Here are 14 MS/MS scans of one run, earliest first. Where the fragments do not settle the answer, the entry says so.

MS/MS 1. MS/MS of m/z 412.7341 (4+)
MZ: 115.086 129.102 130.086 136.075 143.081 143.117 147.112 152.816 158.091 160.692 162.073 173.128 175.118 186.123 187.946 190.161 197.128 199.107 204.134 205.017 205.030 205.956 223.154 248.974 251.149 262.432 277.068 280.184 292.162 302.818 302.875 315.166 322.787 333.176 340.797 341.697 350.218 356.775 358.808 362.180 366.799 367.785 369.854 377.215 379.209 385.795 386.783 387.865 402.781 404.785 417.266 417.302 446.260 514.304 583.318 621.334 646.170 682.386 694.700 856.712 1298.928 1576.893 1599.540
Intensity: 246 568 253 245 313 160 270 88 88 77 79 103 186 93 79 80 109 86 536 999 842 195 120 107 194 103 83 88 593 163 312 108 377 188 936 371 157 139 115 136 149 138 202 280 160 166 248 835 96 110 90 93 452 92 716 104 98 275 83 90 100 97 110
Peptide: VANSRPAKAAVHLEGK (fairly confident, 90%)
Matched intensity: 35% | Organism: Mus musculus
Fragment assignments: y5 (583.318), y5++ (292.162), y1-H2O (129.102), y2 (204.134), y4 (446.260), y6++ (341.697), y7++ (377.215), y6 (682.386), y1 (147.112), y1-NH3 (130.086), y3 (333.176), int AAVH (379.209), a2 (143.117), int VHL (350.218), y3-H2O (315.166), y2-H2O (186.123)

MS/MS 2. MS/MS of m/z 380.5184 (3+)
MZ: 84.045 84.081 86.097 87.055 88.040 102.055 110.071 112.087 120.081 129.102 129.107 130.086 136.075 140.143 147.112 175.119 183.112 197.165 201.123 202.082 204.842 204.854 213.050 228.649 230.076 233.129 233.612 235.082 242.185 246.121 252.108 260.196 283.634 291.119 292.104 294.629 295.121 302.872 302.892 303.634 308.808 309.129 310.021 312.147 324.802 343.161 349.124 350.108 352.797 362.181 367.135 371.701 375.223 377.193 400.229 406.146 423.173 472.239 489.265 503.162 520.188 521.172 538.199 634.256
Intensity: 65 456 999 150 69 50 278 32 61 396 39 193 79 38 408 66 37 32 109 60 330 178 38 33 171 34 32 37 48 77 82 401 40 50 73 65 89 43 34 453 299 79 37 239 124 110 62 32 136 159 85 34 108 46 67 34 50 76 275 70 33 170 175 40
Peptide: GNHNDLNDLK (confident, 99%)
Matched intensity: 60% | Organism: Mus musculus
Fragment assignments: L/I immonium (86.097), K-NH3 immonium (84.081), y1 (147.112), y2 (260.196), y1-H2O (129.102), H immonium (110.071), y4 (489.265), y1-NH3 (130.086), b5 (538.199), int ND (230.076), b5-NH3 (521.172), N immonium (87.055), int NDL (343.161), y3 (375.223), int HND (367.135), int NH (252.108), b3 (309.129), y4-NH3 (472.239), b3-NH3 (292.104), D immonium (88.040), int ND-CO (202.082), b3-H2O (291.119), b4 (423.173), y2-H2O (242.185), b6-NH3 (634.256), b4-NH3 (406.146), b5-H2O (520.188)

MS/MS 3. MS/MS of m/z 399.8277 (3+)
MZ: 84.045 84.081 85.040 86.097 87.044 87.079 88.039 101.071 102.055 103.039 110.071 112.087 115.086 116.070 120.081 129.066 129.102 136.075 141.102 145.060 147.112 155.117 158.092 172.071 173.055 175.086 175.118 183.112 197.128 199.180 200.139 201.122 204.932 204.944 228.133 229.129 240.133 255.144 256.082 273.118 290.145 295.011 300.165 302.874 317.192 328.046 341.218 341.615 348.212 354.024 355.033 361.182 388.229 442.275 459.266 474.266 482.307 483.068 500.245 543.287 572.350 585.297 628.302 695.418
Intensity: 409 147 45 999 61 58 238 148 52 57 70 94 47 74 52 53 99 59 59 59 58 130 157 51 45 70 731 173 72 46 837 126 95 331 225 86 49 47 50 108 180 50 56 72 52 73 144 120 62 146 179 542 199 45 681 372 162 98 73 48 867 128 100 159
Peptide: DGQELQIADR + an iron(III) ion in place of three protons (+52.911 Da) (site open) (fairly confident, 90%)
Organism: Mus musculus
Fragment assignments: L/I immonium (86.097), y1 (175.118), y3 (361.182), E-H2O immonium (84.045), y4 (474.266), D immonium (88.039), y2 (290.145), y1-NH3 (158.092), Q immonium (101.071), b3 (354.024), y5-NH3 (585.297), y2-NH3 (273.118), b4 (483.068), R-NH3 immonium (112.087), E immonium (102.055)

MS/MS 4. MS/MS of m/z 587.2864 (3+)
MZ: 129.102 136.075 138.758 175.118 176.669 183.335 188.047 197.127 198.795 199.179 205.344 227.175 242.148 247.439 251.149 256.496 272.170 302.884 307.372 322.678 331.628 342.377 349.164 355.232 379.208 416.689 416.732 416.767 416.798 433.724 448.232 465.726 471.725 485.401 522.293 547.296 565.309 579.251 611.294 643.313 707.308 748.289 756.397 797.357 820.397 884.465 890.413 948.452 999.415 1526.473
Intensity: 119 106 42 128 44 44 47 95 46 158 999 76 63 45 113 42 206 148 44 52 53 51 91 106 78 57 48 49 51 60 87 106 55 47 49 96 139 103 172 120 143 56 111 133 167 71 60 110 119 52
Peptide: LHQVSPVDSGEYVC(+71.04)R (fairly confident, 90%)
Matched intensity: 25% | Organism: Mus musculus
Fragment assignments: y4 (611.294), b5 (565.309), y6 (797.357), y1 (175.118), y8 (999.415), b2 (251.149), Y immonium (136.075), b5-H2O (547.296), y2 (349.164), y3 (448.232), b3 (379.208), b6-H2O++ (322.678)

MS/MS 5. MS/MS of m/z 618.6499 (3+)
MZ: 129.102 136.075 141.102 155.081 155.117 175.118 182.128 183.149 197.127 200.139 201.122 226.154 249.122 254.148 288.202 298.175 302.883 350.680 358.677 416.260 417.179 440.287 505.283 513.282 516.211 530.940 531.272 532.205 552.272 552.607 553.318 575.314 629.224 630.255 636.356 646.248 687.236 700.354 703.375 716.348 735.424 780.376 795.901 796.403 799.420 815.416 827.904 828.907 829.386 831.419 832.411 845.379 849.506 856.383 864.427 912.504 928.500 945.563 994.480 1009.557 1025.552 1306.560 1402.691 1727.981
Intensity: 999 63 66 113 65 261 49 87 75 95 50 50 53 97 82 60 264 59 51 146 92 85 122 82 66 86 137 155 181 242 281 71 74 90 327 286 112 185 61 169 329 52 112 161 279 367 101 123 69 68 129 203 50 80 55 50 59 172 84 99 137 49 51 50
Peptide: KAPGVM(+31.99)DNPLVM(+15.99)HQLR (fairly confident, 85%)
Matched intensity: 48% | Organism: Mus musculus
Fragment assignments: y6-CH4SO (735.424), y5-CH4SO (636.356), int PGVM(+31.99)DN (646.248), y4 (553.318), y6 (799.420), y1 (175.118), y14+++ isotope (552.607), b8 (845.379), y5 (700.354), y14+++ (552.272), y8-CH4SO (945.563), y14-CH4SO++ isotope (796.403), int PGVM(+31.99)D (532.205), y3 (416.260), y8++ (505.283), y14-CH4SO++ (795.901), y14++ (827.904), y8 (1009.557), int PGV (254.148), b2 (200.139), int PGVM(+31.99) (417.179), y2 (288.202), y5++ (350.680), y7 (912.504), b2-H2O (182.128)

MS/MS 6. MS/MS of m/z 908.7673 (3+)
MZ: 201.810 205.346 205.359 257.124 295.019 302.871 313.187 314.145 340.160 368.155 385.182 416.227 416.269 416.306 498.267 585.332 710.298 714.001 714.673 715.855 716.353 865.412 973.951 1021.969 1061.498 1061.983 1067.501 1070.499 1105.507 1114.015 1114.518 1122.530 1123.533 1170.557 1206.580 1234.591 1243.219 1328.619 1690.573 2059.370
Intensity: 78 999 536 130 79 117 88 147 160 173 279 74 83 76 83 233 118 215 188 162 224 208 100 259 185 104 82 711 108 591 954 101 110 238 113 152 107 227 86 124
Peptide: NAAGAISPPSEPSDAITC(+57.02)RD(+14.02)DLEAPR (doubtful, 15%); else NAAGAISPPSEPSDAITC(+57.02)RDD(+14.02)LEAPR (doubtful, 15%); else NAAGAISPPSEPSDAITC(+57.02)R(+14.02)DDLEAPR (doubtful, 10%)
Fragment assignments (best match): y20++ isotope (1114.518), y20++ (1114.015), b5 (385.182), y18++ (1021.969), y21++ (1170.557), y5 (585.332), y12++ isotope (716.353), y15++ (865.412), b5-NH3 (368.155), y12++ (715.855), y23++ (1234.591), b4 (314.145), b3 (257.124), y20-NH3++ (1105.507), int AGAI (313.187), b6 (498.267)

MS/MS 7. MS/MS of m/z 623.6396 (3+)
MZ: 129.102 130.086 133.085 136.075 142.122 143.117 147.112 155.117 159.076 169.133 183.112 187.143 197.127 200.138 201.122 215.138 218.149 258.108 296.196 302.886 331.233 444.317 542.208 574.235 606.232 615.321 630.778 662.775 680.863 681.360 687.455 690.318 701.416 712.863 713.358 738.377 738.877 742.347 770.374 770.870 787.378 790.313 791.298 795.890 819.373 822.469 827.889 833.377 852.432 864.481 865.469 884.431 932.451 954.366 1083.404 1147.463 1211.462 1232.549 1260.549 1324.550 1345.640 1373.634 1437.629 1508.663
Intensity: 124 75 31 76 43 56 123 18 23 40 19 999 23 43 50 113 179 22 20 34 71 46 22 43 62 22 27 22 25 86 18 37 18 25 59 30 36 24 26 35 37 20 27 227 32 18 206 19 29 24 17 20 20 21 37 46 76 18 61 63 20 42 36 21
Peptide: TLN(+0.98)DM(+15.99)RQEYEQLIAK (tentative, 50%); else TLNDM(+15.99)RQ(+0.98)EYEQLIAK (tentative, 45%)
Organism: Homo sapiens
Fragment assignments (best match): a2 (187.143), y13-CH4SO++ (795.890), y13++ (827.889), y2 (218.149), y1-H2O (129.102), y1 (147.112), b2 (215.138), Y immonium (136.075), y1-NH3 (130.086), y3 (331.233), y2-NH3 (201.122), y4 (444.317), y2-H2O (200.138), y12-CH4SO++ isotope (738.877), y12++ isotope (770.870), y13-NH3++ (819.373), y12-CH4SO++ (738.377), y14-CH4SO++ (852.432), y12++ (770.374), y11-CH4SO++ (680.863), y11++ (712.863), y7 (864.481), b2-H2O (197.127), int QE (258.108), y14++ (884.431), y6 (701.416)

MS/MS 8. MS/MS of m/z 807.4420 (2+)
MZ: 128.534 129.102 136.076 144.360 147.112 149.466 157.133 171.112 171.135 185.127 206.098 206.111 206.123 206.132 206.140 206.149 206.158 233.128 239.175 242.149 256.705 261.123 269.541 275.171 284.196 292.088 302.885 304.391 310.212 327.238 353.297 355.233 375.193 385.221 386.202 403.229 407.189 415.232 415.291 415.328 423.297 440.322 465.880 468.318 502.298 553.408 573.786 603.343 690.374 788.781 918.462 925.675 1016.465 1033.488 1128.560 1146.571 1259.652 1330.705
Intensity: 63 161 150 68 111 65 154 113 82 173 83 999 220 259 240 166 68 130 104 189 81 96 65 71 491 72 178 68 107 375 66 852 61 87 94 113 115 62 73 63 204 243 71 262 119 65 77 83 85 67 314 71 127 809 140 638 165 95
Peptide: LGIAILN(+0.98)GGNSTVQQK (confident, 98%)
Matched intensity: 59% | Organism: Mus musculus
Fragment assignments: b4 (355.233), y10 (1033.488), y11 (1146.571), b3 (284.196), a4 (327.238), y9 (918.462), b5 (468.318), a5 (440.322), int GIA (242.149), int IA (185.127), y12 (1259.652), y1-H2O (129.102), int IA-CO (157.133), y11-H2O (1128.560), y10-NH3 (1016.465), y4 (502.298), b2 (171.112), y3 (403.229), y1 (147.112), y13 (1330.705), y3-NH3 (386.202), y3-H2O (385.221), y6 (690.374), y5 (603.343), y11++ (573.786), y2 (275.171)

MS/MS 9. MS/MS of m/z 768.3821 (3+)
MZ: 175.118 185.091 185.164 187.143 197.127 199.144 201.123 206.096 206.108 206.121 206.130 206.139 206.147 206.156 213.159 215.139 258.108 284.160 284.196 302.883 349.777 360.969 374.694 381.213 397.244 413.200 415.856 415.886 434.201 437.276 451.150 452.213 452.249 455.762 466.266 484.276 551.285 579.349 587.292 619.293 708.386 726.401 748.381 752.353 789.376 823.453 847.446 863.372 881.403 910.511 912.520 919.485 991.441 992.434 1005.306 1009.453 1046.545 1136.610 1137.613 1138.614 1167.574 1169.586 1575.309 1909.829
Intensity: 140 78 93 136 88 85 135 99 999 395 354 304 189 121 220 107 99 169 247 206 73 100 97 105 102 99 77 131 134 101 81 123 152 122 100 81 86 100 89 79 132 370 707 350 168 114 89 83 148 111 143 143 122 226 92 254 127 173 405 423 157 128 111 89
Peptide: SPVISIEPPSSTVQQ(+0.98)GQDASFK (confident, 98%)
Matched intensity: 25% | Organism: Mus musculus
Fragment assignments: b7 (726.401), y7 (752.353), y9 (1009.453), y9-NH3 (992.434), b3 (284.160), y15++ (789.376), y4 (452.249), y8 (881.403), b7-H2O (708.386), y9-H2O (991.441), b8 (823.453), y3 (381.213), b4 (397.244), b5-H2O (466.266), b6-H2O (579.349), b5 (484.276), b2 (185.091)

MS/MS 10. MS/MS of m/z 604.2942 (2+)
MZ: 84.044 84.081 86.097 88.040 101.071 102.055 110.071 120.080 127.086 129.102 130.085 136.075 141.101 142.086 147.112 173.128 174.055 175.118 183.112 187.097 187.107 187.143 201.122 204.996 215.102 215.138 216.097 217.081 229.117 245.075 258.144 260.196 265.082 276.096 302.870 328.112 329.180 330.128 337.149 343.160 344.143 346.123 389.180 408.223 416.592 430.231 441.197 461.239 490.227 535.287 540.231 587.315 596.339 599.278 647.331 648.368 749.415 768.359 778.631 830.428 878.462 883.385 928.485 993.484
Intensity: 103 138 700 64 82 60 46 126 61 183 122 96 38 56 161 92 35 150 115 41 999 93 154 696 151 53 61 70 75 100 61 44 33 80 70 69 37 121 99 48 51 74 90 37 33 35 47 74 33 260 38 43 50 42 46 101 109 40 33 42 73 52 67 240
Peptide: DVDETIGW(+31.99)IK (fairly confident, 90%)
Matched intensity: 61% | Organism: Mus musculus
Fragment assignments: a2 (187.107), L/I immonium (86.097), y4 (535.287), y8 (993.484), y1-H2O (129.102), y1 (147.112), b2 (215.102), K-NH3 immonium (84.081), y1-NH3 (130.085), b3 (330.128), y6 (749.415), E-H2O immonium (84.044), y5 (648.368), int DE (245.075), int TI-CO (187.143), int IGW(+31.99) (389.180), int GW(+31.99) (276.096), int DET (346.123), y3-NH3 (461.239), y7 (878.462), int DE-CO (217.081), int DET-H2O (328.112), a1 (88.040), E immonium (102.055), int TI (215.138), int VDE (344.143), y2 (260.196), int TIGW(+31.99) (490.227)

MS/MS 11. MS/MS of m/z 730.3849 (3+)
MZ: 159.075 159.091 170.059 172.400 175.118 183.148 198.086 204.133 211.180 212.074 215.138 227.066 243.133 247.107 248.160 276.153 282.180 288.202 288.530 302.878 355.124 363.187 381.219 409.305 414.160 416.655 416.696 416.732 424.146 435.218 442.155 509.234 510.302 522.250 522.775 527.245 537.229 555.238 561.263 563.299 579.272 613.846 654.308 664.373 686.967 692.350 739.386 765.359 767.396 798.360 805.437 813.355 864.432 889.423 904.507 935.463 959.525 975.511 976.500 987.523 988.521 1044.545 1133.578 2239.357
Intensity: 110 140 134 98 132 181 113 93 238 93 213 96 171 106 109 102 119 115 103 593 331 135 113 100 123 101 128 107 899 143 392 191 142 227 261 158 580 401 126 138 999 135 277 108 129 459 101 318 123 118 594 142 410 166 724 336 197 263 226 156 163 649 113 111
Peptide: (+26.02)-VLDRPGPPEGPLAVSDVTSEK (leaning, 75%)
Fragment assignments: b10 (1044.545), y8 (864.432), y9 (935.463), y7 (765.359), b10++ (522.775), a2 (211.180), a9 (959.525), b9 isotope (988.521), b9 (987.523), b4 (510.302), y5 (563.299), y3 (363.187), int PLA (282.180), b7++ (381.219), b6 (664.373), y2 (276.153)

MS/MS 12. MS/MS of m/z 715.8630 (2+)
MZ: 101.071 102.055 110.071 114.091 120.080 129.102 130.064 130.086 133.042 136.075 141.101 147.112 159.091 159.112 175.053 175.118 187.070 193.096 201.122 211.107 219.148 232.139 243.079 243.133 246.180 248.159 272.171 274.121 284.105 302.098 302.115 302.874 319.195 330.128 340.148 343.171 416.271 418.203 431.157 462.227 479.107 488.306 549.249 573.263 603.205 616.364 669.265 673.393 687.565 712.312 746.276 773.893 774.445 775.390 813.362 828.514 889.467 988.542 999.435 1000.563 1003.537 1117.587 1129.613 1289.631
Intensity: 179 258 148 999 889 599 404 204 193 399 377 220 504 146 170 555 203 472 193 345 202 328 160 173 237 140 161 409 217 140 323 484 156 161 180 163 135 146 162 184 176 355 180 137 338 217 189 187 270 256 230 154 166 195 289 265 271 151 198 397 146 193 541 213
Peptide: (+42.01)-VC(+57.02)EGDIVQLEVK (fairly confident, 90%)
Matched intensity: 37% | Organism: Mus musculus
Fragment assignments: a1 (114.091), y1-H2O (129.102), y10 (1129.613), a2 (274.121), y9 (1000.563), y4 (488.306), b5 (603.205), b2 (302.115), y7 (828.514), E immonium (102.055), y2 (246.180), y1 (147.112), y5 (616.364), b2-H2O (284.105), y11 (1289.631), y1-NH3 (130.086), C(cam) immonium (133.042), Q immonium (101.071), b3 (431.157), int EGD (302.098)

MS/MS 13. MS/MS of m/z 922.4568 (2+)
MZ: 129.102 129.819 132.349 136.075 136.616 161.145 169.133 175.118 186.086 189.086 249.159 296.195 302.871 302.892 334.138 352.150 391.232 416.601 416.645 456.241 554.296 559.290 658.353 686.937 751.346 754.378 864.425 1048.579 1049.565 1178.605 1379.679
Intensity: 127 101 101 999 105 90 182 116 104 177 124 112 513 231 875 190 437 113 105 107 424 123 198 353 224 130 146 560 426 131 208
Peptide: STYLNSEPVVAQ(+0.98)YPFK (fairly confident, 95%)
Matched intensity: 54% | Organism: Mus musculus
Fragment assignments: Y immonium (136.075), b3-H2O (334.138), y3 (391.232), y9 (1049.565), y4 (554.296), y12 (1379.679), b3 (352.150), b2 (189.086), y10 (1178.605), y6 (754.378), y1-H2O (129.102), int PVV (296.195)

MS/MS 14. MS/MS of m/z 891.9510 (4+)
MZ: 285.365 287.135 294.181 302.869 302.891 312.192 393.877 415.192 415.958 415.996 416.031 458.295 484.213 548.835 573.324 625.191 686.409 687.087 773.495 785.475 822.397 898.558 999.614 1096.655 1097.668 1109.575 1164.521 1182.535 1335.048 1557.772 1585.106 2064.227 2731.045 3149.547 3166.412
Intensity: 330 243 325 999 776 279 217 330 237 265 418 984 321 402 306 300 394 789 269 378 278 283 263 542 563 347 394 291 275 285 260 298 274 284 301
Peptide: NTAGAISAPSESTGTIIC(+57.02)KDEYEAPTIVLDPTIK isolated at M+2 (fairly confident, 90%)
Matched intensity: 42% | Organism: Mus musculus
Fragment assignments: y4 (458.295), y10 isotope (1097.668), y10 (1096.655), y10++ (548.835), y6 (686.409), y7 (785.475), y19++ (1109.575), b5 (415.192), int PTI-H2O (294.181), y5 (573.324), y8 (898.558), int PTI (312.192), y9 (999.614), b3 (287.135)

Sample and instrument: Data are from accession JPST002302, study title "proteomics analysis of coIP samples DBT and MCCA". This sample is of Mus musculus origin. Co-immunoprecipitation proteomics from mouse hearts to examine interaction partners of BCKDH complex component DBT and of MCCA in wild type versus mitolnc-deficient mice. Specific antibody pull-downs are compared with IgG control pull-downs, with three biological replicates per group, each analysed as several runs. Sample conditions: genotype: wild type; treatment: anti-MCCA antibody pull-down. The proteins underwent trypsin digestion. Spectra from Q Exactive, fragmentation method HCD.